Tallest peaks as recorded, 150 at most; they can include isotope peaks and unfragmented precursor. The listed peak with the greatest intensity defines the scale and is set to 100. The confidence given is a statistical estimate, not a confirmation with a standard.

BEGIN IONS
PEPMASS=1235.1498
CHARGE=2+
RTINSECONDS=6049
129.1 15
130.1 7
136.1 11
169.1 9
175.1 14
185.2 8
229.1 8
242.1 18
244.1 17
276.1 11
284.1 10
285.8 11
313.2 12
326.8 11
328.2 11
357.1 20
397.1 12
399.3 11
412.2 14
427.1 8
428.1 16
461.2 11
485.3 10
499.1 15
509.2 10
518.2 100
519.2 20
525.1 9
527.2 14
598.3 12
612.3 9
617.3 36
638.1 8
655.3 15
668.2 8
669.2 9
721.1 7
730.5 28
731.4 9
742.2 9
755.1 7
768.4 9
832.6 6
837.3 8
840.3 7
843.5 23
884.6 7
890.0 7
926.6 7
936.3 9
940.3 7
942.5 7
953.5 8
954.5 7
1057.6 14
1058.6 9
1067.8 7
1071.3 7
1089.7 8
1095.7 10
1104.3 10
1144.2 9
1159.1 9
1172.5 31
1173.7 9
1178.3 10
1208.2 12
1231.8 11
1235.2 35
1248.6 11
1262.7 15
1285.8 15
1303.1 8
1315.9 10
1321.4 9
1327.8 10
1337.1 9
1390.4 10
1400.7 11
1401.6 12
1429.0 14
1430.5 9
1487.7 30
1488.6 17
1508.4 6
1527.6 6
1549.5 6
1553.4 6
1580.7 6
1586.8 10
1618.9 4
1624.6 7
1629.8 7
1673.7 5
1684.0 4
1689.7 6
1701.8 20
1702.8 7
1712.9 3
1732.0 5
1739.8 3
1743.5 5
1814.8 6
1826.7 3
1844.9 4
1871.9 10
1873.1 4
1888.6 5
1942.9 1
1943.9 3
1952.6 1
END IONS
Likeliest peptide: VALQDAGLS[Formyl]VSDIDDVILVGGQTR 0.75; else VALQDAGLSVS[Formyl]DIDDVILVGGQTR 0.15
The site of the modification is ambiguous.
Precursor neutral mass: 2468.285 Da
Identified fragments under the best match: y1 175.1, y2 276.1, y4 461.2, y5 518.2, y6 617.3, y7 730.5, y8 843.5, y9 942.5, y10 1057.6, y11 1172.5, y12 1285.8, y13 1400.7, y14 1487.7, y15 1586.8, y16 1701.8, y17 1814.8, y18 1871.9, y19 1942.9, b3 284.1, b4 412.2, b5 527.2, b6 598.3, b7 655.3, b8 768.4, b15 1527.6, b17 1739.8, b5-H2O 509.2, y5 M+1 519.2, y7 M+1 731.4, y10 M+1 1058.6, y11 M+1 1173.7, y13 M+1 1401.6, y14 M+1 1488.6, y16 M+1 1702.8, y18 M+1 1873.1

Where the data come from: The protein sample was treated with trypsin for digestion. The mass spectrometer used was Orbitrap Fusion, with HCD as the fragmentation method. Fragment masses are of low resolution, good to about 0.5 m/z.